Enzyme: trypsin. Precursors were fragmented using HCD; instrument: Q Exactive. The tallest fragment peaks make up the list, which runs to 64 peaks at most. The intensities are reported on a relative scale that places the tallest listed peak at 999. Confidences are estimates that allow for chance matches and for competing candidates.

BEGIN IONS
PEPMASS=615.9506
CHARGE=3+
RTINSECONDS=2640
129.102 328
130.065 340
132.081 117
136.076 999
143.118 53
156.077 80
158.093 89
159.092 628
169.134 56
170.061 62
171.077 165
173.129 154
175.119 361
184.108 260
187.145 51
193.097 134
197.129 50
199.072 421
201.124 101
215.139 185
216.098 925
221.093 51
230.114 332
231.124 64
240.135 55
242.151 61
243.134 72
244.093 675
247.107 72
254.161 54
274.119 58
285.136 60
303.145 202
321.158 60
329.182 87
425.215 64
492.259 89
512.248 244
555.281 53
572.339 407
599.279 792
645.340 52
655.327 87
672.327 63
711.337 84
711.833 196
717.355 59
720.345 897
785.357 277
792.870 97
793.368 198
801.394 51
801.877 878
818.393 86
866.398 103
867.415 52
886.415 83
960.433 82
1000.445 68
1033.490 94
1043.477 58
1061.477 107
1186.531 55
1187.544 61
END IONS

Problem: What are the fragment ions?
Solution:
y1 +R 175.12
y3 +SY 425.22
y4 +S 512.25
y5 +S 599.28
y6 +W 785.36
y8 +NT 1000.45
y9 +W 1186.53
y11++ +PR 720.35
y12++ +Y 801.88
y13++ +E 866.40
b2 +(cam)-GE 244.09
b7 960.43
b8 +T 1061.48
y1-NH3 158.09
y2-NH3 321.16
y11-H2O++ 711.34
y11-NH3++ 711.83
y12-H2O++ 792.87
y12-NH3++ 793.37
b8-H2O 1043.48
a2 216.10
a8 1033.49
internal PR 254.16
internal WS 274.12
internal PRWNT 655.33
imm(Y) 136.08
imm(W) 159.09
y9 13C 1187.54

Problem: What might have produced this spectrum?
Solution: (cam)-GEYPRWNTWSSSYR
Confidence in the match: strong

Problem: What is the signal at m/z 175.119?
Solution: m/z 175.119 corresponds to y1, i.e. the last residue (R), charge 1+.

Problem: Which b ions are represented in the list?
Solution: b2, b7 and b8.